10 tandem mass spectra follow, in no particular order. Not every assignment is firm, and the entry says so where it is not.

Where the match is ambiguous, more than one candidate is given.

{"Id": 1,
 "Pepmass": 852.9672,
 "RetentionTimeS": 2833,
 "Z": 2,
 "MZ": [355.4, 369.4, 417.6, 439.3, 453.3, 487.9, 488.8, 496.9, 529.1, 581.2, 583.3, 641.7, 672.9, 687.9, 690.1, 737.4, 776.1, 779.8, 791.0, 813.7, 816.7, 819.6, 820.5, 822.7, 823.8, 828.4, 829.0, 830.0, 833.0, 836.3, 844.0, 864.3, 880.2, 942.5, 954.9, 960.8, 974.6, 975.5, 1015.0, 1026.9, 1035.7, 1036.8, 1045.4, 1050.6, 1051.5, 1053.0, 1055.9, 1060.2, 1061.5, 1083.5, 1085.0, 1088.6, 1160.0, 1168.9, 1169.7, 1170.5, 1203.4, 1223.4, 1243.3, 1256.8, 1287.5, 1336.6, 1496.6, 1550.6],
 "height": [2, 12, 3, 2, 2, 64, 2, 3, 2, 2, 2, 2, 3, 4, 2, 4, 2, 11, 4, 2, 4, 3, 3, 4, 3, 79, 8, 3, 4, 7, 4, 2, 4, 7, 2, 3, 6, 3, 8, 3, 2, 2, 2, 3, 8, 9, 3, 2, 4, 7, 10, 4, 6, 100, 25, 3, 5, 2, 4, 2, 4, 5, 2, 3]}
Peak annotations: -
Putative IDs: unidentified

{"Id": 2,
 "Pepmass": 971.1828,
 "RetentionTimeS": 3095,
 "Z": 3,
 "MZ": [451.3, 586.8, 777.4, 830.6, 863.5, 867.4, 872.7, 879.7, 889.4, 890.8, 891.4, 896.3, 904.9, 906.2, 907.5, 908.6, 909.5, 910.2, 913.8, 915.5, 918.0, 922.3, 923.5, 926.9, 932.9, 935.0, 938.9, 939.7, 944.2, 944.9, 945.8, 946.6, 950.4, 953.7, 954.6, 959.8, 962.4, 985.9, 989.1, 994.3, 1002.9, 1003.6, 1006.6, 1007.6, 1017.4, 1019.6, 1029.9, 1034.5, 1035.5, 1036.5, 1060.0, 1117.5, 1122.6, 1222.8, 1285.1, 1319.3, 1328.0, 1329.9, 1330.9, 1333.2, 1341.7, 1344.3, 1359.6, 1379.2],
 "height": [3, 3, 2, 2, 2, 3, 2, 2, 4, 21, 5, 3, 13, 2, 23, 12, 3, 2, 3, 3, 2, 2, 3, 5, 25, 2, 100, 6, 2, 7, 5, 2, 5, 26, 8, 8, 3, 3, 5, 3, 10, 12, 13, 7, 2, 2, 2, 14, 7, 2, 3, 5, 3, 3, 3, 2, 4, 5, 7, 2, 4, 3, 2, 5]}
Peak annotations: -
Putative IDs: no peptide assigned

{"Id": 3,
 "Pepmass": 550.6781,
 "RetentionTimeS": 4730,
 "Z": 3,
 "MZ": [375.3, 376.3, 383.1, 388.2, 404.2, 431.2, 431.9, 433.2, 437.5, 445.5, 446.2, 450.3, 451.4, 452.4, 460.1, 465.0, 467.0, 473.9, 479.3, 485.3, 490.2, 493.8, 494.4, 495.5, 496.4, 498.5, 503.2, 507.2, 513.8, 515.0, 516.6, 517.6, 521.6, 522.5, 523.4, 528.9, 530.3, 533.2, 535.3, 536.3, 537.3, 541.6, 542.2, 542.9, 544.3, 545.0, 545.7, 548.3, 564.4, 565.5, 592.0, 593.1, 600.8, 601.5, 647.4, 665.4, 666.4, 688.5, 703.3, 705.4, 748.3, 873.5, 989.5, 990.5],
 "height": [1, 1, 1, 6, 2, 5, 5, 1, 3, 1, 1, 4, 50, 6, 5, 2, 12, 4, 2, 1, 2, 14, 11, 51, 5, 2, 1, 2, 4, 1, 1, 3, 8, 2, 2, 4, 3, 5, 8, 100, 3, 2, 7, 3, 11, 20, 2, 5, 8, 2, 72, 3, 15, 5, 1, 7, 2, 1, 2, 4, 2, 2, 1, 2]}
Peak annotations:
| m/z | ion |
|---|---|
| 451.4 | y1 +K[TMTpro] |
| 564.4 | y2 +L |
| 473.9 | y6^2 |
| 601.5 | y8^2 +VR |
| 548.3 | b3 +[TMTpro]-SGV |
| 467.0 | b6^2 +RVE |
| 495.5 | b7^2 +G |
| 544.3 | b8^2 +P |
| 600.8 | b9^2 +L |
| 431.2 | b2-H2O |
| 530.3 | b3-H2O |
| 545.0 | prec-H2O^3 |
| 452.4 | y1 iso1 |
| 565.5 | y2 iso1 |
Putative IDs:
1) [TMTpro]-SGVRVEGPLK[TMTpro], 0.45

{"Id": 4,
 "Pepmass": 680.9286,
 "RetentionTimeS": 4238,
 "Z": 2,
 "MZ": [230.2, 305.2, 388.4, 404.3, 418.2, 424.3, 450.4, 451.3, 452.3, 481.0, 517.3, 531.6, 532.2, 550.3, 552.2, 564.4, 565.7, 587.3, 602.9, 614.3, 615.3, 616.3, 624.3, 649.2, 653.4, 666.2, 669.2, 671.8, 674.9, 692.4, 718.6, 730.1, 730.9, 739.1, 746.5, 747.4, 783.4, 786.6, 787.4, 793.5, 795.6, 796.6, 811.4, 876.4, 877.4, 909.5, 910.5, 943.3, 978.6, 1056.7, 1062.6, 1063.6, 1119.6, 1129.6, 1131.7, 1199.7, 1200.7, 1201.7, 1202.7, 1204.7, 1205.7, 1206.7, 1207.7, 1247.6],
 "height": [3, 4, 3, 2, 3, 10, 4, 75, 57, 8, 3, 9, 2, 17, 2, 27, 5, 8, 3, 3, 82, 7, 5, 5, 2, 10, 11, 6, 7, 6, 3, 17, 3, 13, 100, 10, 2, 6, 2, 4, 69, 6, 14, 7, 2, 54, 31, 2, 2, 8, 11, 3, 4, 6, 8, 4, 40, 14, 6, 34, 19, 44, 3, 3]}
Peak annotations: -
Putative IDs: no confident match

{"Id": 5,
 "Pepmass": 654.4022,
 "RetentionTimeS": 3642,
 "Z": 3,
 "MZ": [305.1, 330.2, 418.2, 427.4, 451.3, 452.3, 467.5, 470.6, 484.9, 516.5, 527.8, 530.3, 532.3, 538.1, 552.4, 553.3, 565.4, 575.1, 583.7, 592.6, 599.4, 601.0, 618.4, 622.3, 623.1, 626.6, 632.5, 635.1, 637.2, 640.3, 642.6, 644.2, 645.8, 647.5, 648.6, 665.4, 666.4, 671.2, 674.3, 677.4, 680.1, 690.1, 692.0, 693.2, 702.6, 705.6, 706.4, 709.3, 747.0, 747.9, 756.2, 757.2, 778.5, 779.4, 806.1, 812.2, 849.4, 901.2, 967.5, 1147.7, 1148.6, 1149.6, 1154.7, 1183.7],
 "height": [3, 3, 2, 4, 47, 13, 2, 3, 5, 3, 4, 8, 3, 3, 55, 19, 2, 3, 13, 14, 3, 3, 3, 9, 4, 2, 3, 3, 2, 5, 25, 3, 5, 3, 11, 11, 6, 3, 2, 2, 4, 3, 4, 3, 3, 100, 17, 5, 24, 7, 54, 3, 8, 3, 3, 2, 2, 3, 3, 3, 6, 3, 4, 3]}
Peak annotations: -
Putative IDs: unknown

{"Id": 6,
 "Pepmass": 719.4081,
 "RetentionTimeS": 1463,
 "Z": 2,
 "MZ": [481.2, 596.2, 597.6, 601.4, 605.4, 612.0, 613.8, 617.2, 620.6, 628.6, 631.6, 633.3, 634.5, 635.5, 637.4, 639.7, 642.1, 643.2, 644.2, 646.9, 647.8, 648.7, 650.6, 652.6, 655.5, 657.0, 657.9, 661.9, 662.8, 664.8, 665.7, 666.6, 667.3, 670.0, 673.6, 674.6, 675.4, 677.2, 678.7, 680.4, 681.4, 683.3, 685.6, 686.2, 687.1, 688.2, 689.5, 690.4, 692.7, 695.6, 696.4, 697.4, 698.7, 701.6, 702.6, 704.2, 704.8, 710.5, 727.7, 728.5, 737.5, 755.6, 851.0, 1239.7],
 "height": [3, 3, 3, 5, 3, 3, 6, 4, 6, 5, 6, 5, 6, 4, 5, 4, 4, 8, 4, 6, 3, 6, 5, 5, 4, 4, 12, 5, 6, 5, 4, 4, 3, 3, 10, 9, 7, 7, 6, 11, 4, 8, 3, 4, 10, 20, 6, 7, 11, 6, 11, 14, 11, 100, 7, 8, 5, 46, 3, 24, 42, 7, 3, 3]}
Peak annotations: -
Putative IDs: no reliable match

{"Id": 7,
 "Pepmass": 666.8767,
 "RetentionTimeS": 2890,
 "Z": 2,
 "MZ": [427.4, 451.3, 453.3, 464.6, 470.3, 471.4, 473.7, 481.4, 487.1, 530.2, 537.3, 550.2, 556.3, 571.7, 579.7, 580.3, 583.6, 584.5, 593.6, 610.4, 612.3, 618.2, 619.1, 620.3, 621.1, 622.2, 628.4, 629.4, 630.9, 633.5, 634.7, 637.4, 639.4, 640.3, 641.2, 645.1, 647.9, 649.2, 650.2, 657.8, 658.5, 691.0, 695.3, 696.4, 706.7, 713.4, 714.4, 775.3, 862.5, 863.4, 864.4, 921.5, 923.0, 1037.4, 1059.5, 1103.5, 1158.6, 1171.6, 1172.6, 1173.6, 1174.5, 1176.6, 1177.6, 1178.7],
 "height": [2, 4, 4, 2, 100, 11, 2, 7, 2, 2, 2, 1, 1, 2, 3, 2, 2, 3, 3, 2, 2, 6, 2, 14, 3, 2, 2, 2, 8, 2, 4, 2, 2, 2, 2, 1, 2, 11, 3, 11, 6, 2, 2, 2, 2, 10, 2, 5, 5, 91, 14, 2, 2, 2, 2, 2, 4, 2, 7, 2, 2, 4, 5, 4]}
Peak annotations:
| m/z | ion |
|---|---|
| 470.3 | y4 |
| 713.4 | y6 +QD |
| 620.3 | b3 +[TMTpro]-SLD |
| 863.4 | b5 +QD |
| 1158.6 | b8 +PVV |
| 453.3 | y4-NH3 |
| 657.8 | prec-H2O^2 |
| 621.1 | b3 iso1 |
| 714.4 | y6 iso1 |
| 864.4 | b5 iso1 |
Putative IDs:
1) [TMTpro]-SLDQDPVVR, 0.75

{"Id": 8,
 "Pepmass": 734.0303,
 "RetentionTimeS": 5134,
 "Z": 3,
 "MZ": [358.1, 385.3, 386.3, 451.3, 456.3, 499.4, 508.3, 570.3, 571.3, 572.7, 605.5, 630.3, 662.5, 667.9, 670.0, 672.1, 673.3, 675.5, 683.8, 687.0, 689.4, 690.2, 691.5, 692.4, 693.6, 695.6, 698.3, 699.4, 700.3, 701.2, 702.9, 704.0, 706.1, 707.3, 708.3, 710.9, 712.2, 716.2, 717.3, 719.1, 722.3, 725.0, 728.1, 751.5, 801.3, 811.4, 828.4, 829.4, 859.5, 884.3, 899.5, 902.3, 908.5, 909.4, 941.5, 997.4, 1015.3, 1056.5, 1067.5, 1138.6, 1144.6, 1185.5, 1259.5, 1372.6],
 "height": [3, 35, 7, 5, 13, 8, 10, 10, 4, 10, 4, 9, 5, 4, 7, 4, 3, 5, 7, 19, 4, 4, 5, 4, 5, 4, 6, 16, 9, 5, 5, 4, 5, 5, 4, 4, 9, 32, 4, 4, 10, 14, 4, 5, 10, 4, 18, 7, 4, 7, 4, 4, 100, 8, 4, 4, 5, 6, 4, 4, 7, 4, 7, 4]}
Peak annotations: -
Putative IDs: no confident match

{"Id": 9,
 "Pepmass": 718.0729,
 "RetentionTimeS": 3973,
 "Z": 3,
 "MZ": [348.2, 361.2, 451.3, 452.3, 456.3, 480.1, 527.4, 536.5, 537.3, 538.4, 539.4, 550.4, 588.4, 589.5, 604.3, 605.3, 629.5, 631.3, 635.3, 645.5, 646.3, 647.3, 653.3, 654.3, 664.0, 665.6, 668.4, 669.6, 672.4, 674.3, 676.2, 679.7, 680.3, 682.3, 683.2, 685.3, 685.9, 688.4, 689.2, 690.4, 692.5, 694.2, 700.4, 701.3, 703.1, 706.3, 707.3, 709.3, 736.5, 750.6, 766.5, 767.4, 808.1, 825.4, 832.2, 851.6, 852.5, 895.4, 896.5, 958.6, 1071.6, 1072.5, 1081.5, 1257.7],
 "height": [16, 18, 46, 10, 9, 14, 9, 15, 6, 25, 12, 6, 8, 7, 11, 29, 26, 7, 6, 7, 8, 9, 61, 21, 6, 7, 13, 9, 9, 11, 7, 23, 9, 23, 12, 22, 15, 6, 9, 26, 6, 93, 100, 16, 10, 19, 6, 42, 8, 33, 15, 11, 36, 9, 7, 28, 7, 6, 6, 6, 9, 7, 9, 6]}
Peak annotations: -
Putative IDs: none found

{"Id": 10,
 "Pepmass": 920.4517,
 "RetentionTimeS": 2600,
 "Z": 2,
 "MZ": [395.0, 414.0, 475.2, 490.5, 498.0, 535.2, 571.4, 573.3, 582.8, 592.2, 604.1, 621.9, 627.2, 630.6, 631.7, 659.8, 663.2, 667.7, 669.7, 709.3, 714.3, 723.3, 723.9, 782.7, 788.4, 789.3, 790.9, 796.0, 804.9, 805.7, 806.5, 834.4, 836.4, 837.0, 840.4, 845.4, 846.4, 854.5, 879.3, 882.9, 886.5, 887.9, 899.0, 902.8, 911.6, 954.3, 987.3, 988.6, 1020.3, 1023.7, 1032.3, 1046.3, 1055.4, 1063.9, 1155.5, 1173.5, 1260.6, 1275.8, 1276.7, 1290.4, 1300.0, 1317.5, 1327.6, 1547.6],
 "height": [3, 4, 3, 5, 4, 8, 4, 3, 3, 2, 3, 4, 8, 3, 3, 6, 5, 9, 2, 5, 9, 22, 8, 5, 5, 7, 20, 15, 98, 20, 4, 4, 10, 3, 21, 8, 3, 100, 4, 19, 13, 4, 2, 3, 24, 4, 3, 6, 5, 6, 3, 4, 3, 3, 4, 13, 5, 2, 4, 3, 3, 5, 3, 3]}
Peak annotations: -
Putative IDs: unknown

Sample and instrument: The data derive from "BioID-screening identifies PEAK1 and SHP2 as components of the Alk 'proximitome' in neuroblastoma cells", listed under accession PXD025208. Sample origin: Homo sapiens. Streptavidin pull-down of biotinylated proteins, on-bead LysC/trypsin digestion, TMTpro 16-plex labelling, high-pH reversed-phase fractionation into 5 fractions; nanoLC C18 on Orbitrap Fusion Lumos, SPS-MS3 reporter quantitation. Recorded for this sample: strain: neuroblastoma cell line expressing inducible ALK-BirA*; material: cells; extract: streptavidin pull-down of biotinylated proteins. Cleaved with trypsin. Run on Orbitrap Fusion Lumos, fragmented with CID. Fragment m/z values are accurate only to about 0.5.